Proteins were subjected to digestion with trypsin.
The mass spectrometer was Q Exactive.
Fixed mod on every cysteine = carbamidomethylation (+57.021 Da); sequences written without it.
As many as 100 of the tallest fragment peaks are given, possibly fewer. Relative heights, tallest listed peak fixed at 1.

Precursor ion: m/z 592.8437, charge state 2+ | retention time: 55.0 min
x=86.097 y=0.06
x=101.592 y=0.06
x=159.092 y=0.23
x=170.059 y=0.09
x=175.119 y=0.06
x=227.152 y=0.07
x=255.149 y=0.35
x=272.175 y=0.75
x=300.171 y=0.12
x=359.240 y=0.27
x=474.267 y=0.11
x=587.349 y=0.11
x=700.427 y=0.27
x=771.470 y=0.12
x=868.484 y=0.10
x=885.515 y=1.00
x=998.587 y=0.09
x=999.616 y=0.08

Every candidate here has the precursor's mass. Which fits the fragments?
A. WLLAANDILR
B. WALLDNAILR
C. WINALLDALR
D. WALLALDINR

C: WINALLDALR.

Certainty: confident, 99%
Explained peaks: 86.097 = imm(L/I), 159.092 = imm(W), 175.119 = y1, 272.175 = a2, 300.171 = b2, 359.240 = y3, 474.267 = y4, 587.349 = y5, 700.427 = y6, 771.470 = y7, 868.484 = y8-NH3, 885.515 = y8, 998.587 = y9